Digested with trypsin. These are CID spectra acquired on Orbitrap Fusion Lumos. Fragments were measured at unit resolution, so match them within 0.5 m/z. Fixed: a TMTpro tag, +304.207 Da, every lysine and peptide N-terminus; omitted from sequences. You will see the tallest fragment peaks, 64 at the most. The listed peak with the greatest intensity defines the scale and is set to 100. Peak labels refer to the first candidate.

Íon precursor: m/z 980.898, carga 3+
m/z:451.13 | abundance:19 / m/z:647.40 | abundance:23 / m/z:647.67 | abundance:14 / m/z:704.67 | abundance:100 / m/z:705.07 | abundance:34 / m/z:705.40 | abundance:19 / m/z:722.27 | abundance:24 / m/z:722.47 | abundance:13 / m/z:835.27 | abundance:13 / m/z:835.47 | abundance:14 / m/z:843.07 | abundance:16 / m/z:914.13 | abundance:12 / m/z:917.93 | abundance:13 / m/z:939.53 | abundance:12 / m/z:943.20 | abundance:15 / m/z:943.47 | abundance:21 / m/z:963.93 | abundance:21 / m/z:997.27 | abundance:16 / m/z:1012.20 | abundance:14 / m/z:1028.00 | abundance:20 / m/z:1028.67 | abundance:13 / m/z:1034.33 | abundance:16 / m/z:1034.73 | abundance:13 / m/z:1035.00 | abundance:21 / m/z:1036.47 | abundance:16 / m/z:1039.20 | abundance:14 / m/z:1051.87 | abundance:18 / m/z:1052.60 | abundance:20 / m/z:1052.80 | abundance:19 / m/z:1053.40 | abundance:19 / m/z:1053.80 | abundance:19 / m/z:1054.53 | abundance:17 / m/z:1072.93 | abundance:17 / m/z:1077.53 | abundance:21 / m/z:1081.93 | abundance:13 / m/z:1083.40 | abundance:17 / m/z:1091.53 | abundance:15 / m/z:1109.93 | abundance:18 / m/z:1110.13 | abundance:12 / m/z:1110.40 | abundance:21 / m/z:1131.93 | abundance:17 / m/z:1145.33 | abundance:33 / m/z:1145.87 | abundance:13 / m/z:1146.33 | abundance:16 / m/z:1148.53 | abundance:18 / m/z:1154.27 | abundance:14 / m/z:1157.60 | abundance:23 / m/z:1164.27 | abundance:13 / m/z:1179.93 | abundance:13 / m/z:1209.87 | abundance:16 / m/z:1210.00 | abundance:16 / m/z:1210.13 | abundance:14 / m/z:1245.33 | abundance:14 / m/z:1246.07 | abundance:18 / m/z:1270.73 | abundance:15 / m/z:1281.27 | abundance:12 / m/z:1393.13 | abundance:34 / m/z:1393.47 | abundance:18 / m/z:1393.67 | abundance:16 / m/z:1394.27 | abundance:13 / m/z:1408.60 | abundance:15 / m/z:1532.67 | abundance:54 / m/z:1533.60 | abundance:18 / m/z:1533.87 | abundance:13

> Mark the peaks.
704.67 is b7²⁺, 1532.67 is y12, 1145.33 is b16²⁺, 722.27 is y4, 647.40 is b6²⁺, 1110.40 is b15²⁺, 451.13 is y1, 1533.60 is y12 isotope, 1246.07 is b18²⁺, 997.27 is b13²⁺, 1210.00 is b17²⁺, 1408.60 is b7, 835.47 is y5

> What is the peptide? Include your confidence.
* IQSLKDDPSQSANLLAEAK [99%]